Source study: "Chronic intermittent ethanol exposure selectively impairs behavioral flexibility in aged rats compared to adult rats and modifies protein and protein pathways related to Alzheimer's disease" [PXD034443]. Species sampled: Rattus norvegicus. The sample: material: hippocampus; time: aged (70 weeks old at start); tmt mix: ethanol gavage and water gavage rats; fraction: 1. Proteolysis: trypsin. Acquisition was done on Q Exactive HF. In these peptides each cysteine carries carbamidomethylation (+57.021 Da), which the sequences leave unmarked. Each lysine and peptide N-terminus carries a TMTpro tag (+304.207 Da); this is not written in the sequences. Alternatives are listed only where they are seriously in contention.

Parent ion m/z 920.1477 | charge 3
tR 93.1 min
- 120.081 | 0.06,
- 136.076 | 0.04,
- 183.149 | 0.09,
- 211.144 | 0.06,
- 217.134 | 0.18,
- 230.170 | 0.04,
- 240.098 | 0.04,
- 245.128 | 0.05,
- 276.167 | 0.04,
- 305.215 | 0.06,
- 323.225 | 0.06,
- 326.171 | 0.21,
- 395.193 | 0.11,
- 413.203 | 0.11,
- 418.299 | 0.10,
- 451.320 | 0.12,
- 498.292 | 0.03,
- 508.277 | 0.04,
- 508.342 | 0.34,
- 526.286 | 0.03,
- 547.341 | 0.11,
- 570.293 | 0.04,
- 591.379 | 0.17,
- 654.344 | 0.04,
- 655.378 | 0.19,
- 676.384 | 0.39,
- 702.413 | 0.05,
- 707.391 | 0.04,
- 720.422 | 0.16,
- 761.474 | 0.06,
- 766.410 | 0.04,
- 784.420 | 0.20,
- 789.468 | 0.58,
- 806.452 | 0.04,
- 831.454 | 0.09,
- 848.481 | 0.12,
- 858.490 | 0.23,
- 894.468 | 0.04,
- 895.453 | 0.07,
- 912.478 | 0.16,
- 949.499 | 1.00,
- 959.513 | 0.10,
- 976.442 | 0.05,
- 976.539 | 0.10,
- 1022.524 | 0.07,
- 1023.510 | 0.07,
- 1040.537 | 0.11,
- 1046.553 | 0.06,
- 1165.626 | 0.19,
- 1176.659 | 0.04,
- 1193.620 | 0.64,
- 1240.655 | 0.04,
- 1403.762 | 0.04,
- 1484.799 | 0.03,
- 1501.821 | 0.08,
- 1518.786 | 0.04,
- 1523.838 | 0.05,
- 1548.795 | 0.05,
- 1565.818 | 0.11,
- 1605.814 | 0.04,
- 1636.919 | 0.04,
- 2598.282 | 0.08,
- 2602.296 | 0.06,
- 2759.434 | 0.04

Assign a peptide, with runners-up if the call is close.
#1 LEELCPFPLDSLQQEM(ox)GK, probability 99%

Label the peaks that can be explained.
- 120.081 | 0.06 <F immonium>,
- 136.076 | 0.04 <unassigned>,
- 183.149 | 0.09 <int PL-CO>,
- 211.144 | 0.06 <int PL>,
- 217.134 | 0.18 <int PF-CO>,
- 230.170 | 0.04 <unassigned>,
- 240.098 | 0.04 <unassigned>,
- 245.128 | 0.05 <int PF>,
- 276.167 | 0.04 <unassigned>,
- 305.215 | 0.06 <tag ion>,
- 323.225 | 0.06 <unassigned>,
- 326.171 | 0.21 <int PLD>,
- 395.193 | 0.11 <unassigned>,
- 413.203 | 0.11 <int PLDS>,
- 418.299 | 0.10 <b1>,
- 451.320 | 0.12 <y1>,
- 498.292 | 0.03 <unassigned>,
- 508.277 | 0.04 <unassigned>,
- 508.342 | 0.34 <y2>,
- 526.286 | 0.03 <int PLDSL>,
- 547.341 | 0.11 <b2>,
- 570.293 | 0.04 <int PFPLD>,
- 591.379 | 0.17 <y3-CH4SO>,
- 654.344 | 0.04 <int PLDSLQ>,
- 655.378 | 0.19 <y3>,
- 676.384 | 0.39 <b3>,
- 702.413 | 0.05 <unassigned>,
- 707.391 | 0.04 <unassigned>,
- 720.422 | 0.16 <y4-CH4SO>,
- 761.474 | 0.06 <a4>,
- 766.410 | 0.04 <y4-H2O>,
- 784.420 | 0.20 <y4>,
- 789.468 | 0.58 <b4>,
- 806.452 | 0.04 <unassigned>,
- 831.454 | 0.09 <unassigned>,
- 848.481 | 0.12 <y5-CH4SO>,
- 858.490 | 0.23 <unassigned>,
- 894.468 | 0.04 <y5-H2O>,
- 895.453 | 0.07 <y5-NH3>,
- 912.478 | 0.16 <y5>,
- 949.499 | 1.00 <b5>,
- 959.513 | 0.10 <unassigned>,
- 976.442 | 0.05 <unassigned>,
- 976.539 | 0.10 <y6-CH4SO>,
- 1022.524 | 0.07 <y6-H2O>,
- 1023.510 | 0.07 <y6-NH3>,
- 1040.537 | 0.11 <y6>,
- 1046.553 | 0.06 <b6>,
- 1165.626 | 0.19 <a7>,
- 1176.659 | 0.04 <y8-CH4SO>,
- 1193.620 | 0.64 <b7>,
- 1240.655 | 0.04 <y8>,
- 1403.762 | 0.04 <b9>,
- 1484.799 | 0.03 <unassigned>,
- 1501.821 | 0.08 <y11-CH4SO>,
- 1518.786 | 0.04 <b10>,
- 1523.838 | 0.05 <unassigned>,
- 1548.795 | 0.05 <y11-NH3>,
- 1565.818 | 0.11 <y11>,
- 1605.814 | 0.04 <b11>,
- 1636.919 | 0.04 <unassigned>,
- 2598.282 | 0.08 <unassigned>,
- 2602.296 | 0.06 <unassigned>,
- 2759.434 | 0.04 <unassigned>

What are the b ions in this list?
b1, b2, b3, b4, b5, b6, b7, b9, b10 and b11.